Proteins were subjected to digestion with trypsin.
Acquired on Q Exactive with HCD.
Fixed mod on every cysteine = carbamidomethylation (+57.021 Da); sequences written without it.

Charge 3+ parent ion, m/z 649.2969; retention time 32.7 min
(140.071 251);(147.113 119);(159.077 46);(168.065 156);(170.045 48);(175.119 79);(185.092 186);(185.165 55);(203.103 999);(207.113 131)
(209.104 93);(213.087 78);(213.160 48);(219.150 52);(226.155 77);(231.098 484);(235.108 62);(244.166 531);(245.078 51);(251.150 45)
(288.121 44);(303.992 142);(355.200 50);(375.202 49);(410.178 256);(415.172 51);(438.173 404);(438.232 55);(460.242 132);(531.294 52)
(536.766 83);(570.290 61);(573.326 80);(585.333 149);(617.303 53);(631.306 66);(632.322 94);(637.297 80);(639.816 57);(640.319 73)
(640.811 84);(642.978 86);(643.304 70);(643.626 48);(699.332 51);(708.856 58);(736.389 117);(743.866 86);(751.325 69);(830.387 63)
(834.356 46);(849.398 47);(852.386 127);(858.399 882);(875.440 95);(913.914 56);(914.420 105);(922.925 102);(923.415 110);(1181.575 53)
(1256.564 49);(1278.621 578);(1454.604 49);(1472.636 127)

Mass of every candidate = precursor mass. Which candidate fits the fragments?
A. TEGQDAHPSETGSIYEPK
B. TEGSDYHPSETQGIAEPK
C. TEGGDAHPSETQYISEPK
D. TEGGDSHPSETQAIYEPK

Choose C, TEGGDAHPSETQYISEPK.

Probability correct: 0.99
Explained peaks: y1 (147.113), y2 (244.166), y4 (460.242), y5 (573.326), y6 (736.389), y10 (1181.575), y11 (1278.621), y11^2+ (639.816), y13^2+ (743.866), y16^2+ (858.399), y17^2+ (922.925), b2 (231.098), b3 (288.121), y2-H2O (226.155), y3-H2O (355.200), y11-NH3^2+ (631.306), y12-H2O^2+ (699.332), y16-H2O^2+ (849.398), y17-H2O^2+ (913.914), b2-H2O (213.087), a2 (203.103), precursor-NH3^3+ (643.626), int. PS (185.092), int. AH (209.104), y11^2+ isotope (640.319), y17-H2O^2+ isotope (914.420)